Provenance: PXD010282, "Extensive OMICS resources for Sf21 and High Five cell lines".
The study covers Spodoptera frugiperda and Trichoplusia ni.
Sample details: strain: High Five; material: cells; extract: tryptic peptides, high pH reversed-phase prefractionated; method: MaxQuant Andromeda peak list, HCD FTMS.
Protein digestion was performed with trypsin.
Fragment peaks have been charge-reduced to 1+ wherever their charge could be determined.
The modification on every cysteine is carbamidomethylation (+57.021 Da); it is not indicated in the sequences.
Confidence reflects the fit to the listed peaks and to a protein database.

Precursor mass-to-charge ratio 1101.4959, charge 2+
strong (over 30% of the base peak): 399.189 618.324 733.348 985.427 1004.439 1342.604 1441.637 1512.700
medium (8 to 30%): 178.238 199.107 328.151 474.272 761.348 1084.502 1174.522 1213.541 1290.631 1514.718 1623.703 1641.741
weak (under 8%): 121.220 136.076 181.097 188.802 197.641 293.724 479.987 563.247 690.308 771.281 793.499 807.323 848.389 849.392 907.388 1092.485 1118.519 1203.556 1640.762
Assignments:
| m/z | ion |
|---|---|
| 474.27 | y4 |
| 618.32 | y6 +GS |
| 733.35 | y7 +D |
| 848.39 | y8 +D |
| 985.43 | y9 +H |
| 1084.50 | y10 +V |
| 1213.54 | y11 +E |
| 1342.60 | y12 +E |
| 1441.64 | y13 +V |
| 1512.70 | y14 +A |
| 1640.76 | y15 +Q |
| 199.11 | b2 +PT |
| 328.15 | b3 +E |
| 399.19 | b4 +A |
| 690.31 | b6 +YQ |
| 761.35 | b7 +A |
| 1118.52 | b10 +VEE |
| 181.10 | b2-H2O |
| 1623.70 | b15-H2O |
| 1092.49 | p-H2O^2+ |
| 136.08 | imm Y |
| 849.39 | y8 isotope |
Candidates:
- PTEAYQAVEEVHDDGSPTTR	99%
Mods: none; Molecular formula: C92H140N26O37; Mass error: -4.5 ppm; Share of listed intensity explained: 71%; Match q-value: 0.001; Neutral mass: 2200.977 Da; Residues whose order the peaks leave open: P1-T2, G15-S16, P17-R20